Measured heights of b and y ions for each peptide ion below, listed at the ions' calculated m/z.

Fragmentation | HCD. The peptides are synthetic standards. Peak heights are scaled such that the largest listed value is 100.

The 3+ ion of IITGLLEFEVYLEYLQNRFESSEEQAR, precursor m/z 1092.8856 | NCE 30
(175.119 6) y1
(227.175 46) b2
(246.156 1) y2
(328.223 13) b3
(374.215 8) y3
(385.245 76) b4
(498.329 45) b5
(503.257 8) y4
(611.413 10) b6
(619.792 1) y10²⁺
(676.813 4) y11²⁺
(719.332 1) y6
(740.455 8) b7
(740.842 8) y12²⁺
(797.384 8) y13²⁺
(806.364 10) y7
(878.916 24) y14²⁺
(887.524 3) b8
(935.406 3) y8
(943.437 23) y15²⁺
(999.979 27) y16²⁺
(1016.566 3) b9
(1081.511 56) y17²⁺
(1115.635 1) b10
(1131.045 45) y18²⁺
(1195.567 54) y19²⁺
(1269.101 99) y20²⁺
(1333.622 100) y21²⁺
(1390.164 85) y22²⁺
(1446.706 10) y23²⁺
(1475.217 24) y24²⁺
(1525.741 53) y25²⁺
(1582.283 1) y26²⁺

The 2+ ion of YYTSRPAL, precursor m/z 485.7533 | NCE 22
(300.192 3) y3
(327.134 29) b2
(404.222 3) y7²⁺
(420.206 2) b7²⁺
(428.182 4) b3
(456.293 2) y4
(543.325 12) y5
(644.373 100) y6
(671.315 5) b5
(807.436 15) y7
(839.405 2) b7

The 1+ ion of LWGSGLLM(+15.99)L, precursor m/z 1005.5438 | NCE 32
(279.137 100) y2
(300.171 21) b2
(357.192 9) b3
(392.221 65) y3
(444.224 6) b4
(501.246 34) b5
(505.305 7) y4
(562.327 6) y5
(614.330 63) b6
(649.359 6) y6
(706.380 16) y7
(727.414 28) b7
(874.449 9) b8
(892.460 10) y8

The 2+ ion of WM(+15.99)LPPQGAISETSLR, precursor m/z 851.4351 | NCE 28
(175.119 1) y1
(334.122 30) b2
(447.206 19) b3
(476.283 2) y4
(544.259 1) b4
(579.809 5) y11²⁺
(628.336 100) y12²⁺
(684.878 15) y13²⁺
(692.357 4) y6
(769.370 2) b6
(805.441 3) y7
(876.479 2) y8
(897.429 1) b8
(933.500 8) y9
(1010.513 1) b9
(1158.611 13) y11
(1255.664 48) y12
(1368.748 11) y13

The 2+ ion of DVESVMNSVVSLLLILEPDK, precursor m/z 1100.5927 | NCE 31
(147.113 8) y1
(215.103 53) b2
(262.140 10) y2
(344.145 37) b3
(359.193 100) y3
(431.177 37) b4
(488.235 35) y4
(530.246 23) b5
(601.319 48) y5
(661.286 11) b6
(713.432 4) y13²⁺
(714.403 34) y6
(775.329 4) b7
(827.487 27) y7
(862.361 13) b8
(940.571 27) y8
(961.430 3) b9
(1053.655 14) y9
(1060.498 4) b10
(1140.688 51) y10
(1239.756 63) y11
(1338.824 24) y12
(1373.698 1) b13
(1425.856 27) y13
(1539.899 32) y14
(1670.940 30) y15
(1770.008 3) y16
(1857.040 1) y17

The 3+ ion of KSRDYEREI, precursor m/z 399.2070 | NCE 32
(132.102 2) y1
(244.135 2) b4²⁺
(390.188 1) b6²⁺
(417.246 5) y3
(490.743 3) y7²⁺
(534.259 100) y8²⁺
(546.288 5) y4
(709.352 9) y5
(824.378 8) y6